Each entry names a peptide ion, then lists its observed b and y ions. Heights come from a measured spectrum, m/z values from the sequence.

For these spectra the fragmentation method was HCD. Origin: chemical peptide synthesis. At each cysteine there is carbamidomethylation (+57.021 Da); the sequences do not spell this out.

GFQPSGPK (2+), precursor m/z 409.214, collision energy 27
147.113	7	y1
205.097	25	b2
244.166	19	y2
301.187	13	y3
333.156	7	b3
388.219	5	y4
485.272	100	y5
613.330	31	y6

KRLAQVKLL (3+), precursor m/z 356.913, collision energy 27
132.102	100	y1
143.105	1	b2++
199.647	2	b3++
235.166	20	b4++
236.678	2	y4++
245.186	25	y2
285.203	6	b2
299.195	4	b5++
300.708	2	y5++
348.729	10	b6++
373.281	35	y3
398.287	3	b3
412.777	43	b7++
469.319	76	b8++
469.325	76	b4
470.819	18	y8++
472.349	27	y4
597.383	25	b5
600.408	6	y5
671.445	2	y6
696.452	57	b6
824.547	5	b7

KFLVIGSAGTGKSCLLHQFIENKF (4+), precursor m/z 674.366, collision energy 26
166.086	49	y1
276.171	39	b2
294.181	27	y2
373.234	4	b7++
389.255	25	b3
408.224	36	y3
488.323	43	b4
531.772	24	y8++
537.267	16	y4
555.292	4	y13+++
574.299	12	y14+++
588.314	6	y9++
590.663	30	b17+++
601.407	36	b5
607.982	10	y15+++
626.989	13	y16+++
633.349	65	b18+++
650.351	22	y5
650.668	13	y17+++
658.429	12	b6
679.679	11	y18+++
682.372	49	b19+++
698.686	53	y19+++
703.877	9	b14++
720.066	44	b20+++
736.381	100	y20+++
745.461	14	b7
760.419	16	b15++
763.080	62	b21+++
768.387	25	y12++
769.404	68	y21+++
797.419	38	y6
801.095	34	b22+++
807.098	75	y22+++
816.498	13	b8
816.961	14	b16++
832.435	12	y13++
843.793	10	b23+++
856.121	70	y23+++
860.946	23	y14++
873.519	10	b9
885.490	26	b17++
911.469	10	y15++
925.478	24	y7
939.980	25	y16++
975.499	18	y17++
1019.015	9	y18++
1023.054	6	b19++
1047.526	44	y19++
1062.537	11	y8
1104.068	22	y20++
1153.602	9	y21++

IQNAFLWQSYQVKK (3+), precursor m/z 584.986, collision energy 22
147.113	5	y1
242.150	24	b2
275.208	2	y2
356.193	3	b3
376.719	1	y6++
427.230	1	b4
440.748	2	y7++
502.335	1	y4
533.788	5	y8++
574.298	4	b5
590.330	4	y9++
663.864	10	y10++
665.398	1	y5
687.382	3	b6
699.382	10	y11++
752.430	7	y6
756.404	100	y12++
820.433	34	y13++
880.489	6	y7
1066.568	5	y8
1179.652	2	y9
1511.801	1	y12

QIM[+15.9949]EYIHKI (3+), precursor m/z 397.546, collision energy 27
132.102	9	y1
199.132	9	y3++
242.150	3	b2
255.674	8	y4++
260.197	44	y2
337.205	15	y5++
389.185	2	b3
397.256	100	y3
401.727	12	y6++
475.244	67	y7++
510.340	30	y4
518.228	7	b4
530.268	32	b8++
531.786	9	y8++
673.403	22	y5
802.446	11	y6
949.481	3	y7

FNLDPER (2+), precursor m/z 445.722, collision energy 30
175.119	10	y1
262.119	25	b2
304.162	1	y2
375.203	1	b3
401.214	100	y3
490.230	1	b4
516.241	16	y4
629.325	30	y5
743.368	19	y6

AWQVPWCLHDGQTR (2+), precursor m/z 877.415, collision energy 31
175.119	1	y1
258.124	26	b2
386.182	43	b3
461.247	26	y4
485.251	6	b4
493.727	3	y8++
576.274	6	y5
586.767	4	y9++
635.293	36	y10++
684.828	7	y11++
713.333	13	y6
739.835	8	b12++
826.417	6	y7
986.447	12	y8
1172.527	7	y9
1269.579	100	y10
1368.648	9	y11
1478.663	8	b12
1496.706	3	y12

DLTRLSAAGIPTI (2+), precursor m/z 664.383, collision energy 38
132.102	4	y1
229.118	2	b2
233.150	49	y2
330.202	100	y3
379.214	1	b7++
414.732	1	b8++
443.243	1	b9++
443.286	1	y4
486.267	6	b4
548.311	1	b11++
598.835	1	b12++
599.351	2	b5
642.382	1	y7
686.383	2	b6
729.414	4	y8
757.420	5	b7
828.457	6	b8
842.498	1	y9
885.479	79	b9
998.563	45	b10
1099.647	1	y11
1196.663	1	b12

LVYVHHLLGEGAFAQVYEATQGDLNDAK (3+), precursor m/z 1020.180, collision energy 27
147.113	9	y1
213.160	5	b2
218.150	10	y2
333.177	6	y3
376.223	6	b3
447.220	13	y4
560.304	9	y5
609.835	13	b11++
645.354	35	b12++
662.804	5	y12++
675.331	8	y6
718.888	30	b13++
732.352	46	y7
749.409	12	b6
754.406	46	b14++
818.436	100	b15++
860.411	23	y8
862.493	9	b7
867.970	66	b16++
961.458	54	y9
975.577	15	b8
1014.023	12	b18++
1032.496	45	y10
1049.542	16	b19++
1155.566	13	y22++
1161.538	38	y11
1218.663	6	b11
1289.700	15	b12
1324.602	75	y12
1421.196	7	b26++
1423.670	26	y13
1423.691	26	y26++
1436.769	8	b13
1507.806	13	b14

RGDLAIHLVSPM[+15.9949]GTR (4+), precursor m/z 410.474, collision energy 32
175.119	15	y1
257.143	17	b5++
276.167	4	y2
289.142	18	y5++
329.157	16	b3
333.188	69	y3
382.214	100	b7++
438.756	54	b8++
442.241	15	b4
480.223	16	y4
488.290	22	b9++
513.278	46	b5
531.806	42	b10++
577.276	3	y5
626.362	58	b6
664.308	1	y6
763.421	13	b7
876.505	1	b8